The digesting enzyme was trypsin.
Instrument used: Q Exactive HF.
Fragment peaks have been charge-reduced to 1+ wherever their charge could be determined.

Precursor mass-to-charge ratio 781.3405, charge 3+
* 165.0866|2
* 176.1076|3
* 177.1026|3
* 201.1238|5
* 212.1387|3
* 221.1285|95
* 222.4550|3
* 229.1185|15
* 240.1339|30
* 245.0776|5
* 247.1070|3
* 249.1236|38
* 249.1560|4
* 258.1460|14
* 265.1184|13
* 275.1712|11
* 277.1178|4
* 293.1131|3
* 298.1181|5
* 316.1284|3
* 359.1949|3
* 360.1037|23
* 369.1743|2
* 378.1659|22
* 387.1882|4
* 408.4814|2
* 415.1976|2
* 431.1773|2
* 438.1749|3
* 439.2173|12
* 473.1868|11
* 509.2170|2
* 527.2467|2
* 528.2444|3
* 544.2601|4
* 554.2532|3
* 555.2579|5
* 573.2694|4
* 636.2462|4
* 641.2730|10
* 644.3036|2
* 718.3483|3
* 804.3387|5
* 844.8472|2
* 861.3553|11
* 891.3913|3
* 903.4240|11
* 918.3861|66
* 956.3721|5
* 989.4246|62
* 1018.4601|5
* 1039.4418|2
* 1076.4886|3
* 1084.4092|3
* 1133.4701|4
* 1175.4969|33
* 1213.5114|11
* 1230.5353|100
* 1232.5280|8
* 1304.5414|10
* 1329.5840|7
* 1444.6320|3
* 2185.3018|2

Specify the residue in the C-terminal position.
Lysine [K].

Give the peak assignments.
275.1712: y_2 +QK, 903.4240: y_7, 1018.4601: y_8 +D, 1133.4701: y_9 +D, 1230.5353: y_10 +P, 1329.5840: y_11 +V, 1444.6320: y_12 +D, 844.8472: y_14^2 +DE, 249.1236: b_2 +TF, 378.1659: b_3 +E, 258.1460: y_2-NH3, 1213.5114: y_10-NH3, 221.1285: a_2, 201.1238: internal-LD-CO, 229.1185: internal-LD, 245.0776: internal-DE, 265.1184: internal-EY-CO, 277.1178: internal-FE, 293.1131: internal-EY, 360.1037: internal-DED, 473.1868: internal-LDED

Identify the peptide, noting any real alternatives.
TFEYLDEDVPDDNENRDQK 99%

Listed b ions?
b2 and b3.

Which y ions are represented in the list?
y2, y7, y8, y9, y10, y11, y12 and y14.